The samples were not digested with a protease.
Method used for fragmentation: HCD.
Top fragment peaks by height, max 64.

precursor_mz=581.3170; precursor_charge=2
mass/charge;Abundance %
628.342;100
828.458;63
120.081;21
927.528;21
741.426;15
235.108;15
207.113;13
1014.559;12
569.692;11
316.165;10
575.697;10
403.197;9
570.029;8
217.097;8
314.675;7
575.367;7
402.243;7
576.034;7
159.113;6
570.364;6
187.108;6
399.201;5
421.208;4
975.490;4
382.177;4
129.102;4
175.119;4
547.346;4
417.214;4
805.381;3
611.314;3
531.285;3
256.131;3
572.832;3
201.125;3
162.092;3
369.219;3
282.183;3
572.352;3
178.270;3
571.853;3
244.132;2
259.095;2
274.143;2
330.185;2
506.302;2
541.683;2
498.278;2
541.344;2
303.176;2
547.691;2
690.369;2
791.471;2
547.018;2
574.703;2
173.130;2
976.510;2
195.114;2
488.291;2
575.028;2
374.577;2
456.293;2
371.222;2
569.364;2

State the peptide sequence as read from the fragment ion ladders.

The 2+ precursor at m/z 581.3170 corresponds to a neutral mass of 1160.619 Da.

For the y series, read from the C-terminus and start from water plus a proton (19.018):
y1 175.119: +156.101 = R
y2 303.176: +128.057 = Q
y3 402.243: +99.067 = V
y4 531.285: +129.042 = E
y5 628.342: +97.057 = P
y6 741.426: +113.084 = L/I
y7 828.458: +87.032 = S
y8 927.528: +99.070 = V
y9 1014.559: +87.031 = S
Gap from the last y ion to MH+: 147.07 = F

From the N-terminus, the b series, with one proton (1.007) as its origin:
b2 235.108: +234.101 = a gap that could be A + Y, or F + S, or H + P
b4 421.208: +186.100 = a gap that could be S + V

For the matched peptide, FSVSLPEVQR, the calculated mass is 1160.619 Da. These steps cannot tell L from I.

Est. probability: 0.99
Marked peaks: 175.119 (y1) | 303.176 (y2) | 402.243 (y3) | 531.285 (y4) | 628.342 (y5) | 314.675 (y5++) | 741.426 (y6) | 828.458 (y7) | 927.528 (y8) | 1014.559 (y9) | 235.108 (b2) | 421.208 (b4) | 611.314 (y5-NH3) | 217.097 (b2-H2O) | 316.165 (b3-H2O) | 403.197 (b4-H2O) | 207.113 (a2) | 159.113 (int SV-CO) | 173.130 (int SL-CO) | 187.108 (int SV) | 201.125 (int SL) | 120.081 (immonium F)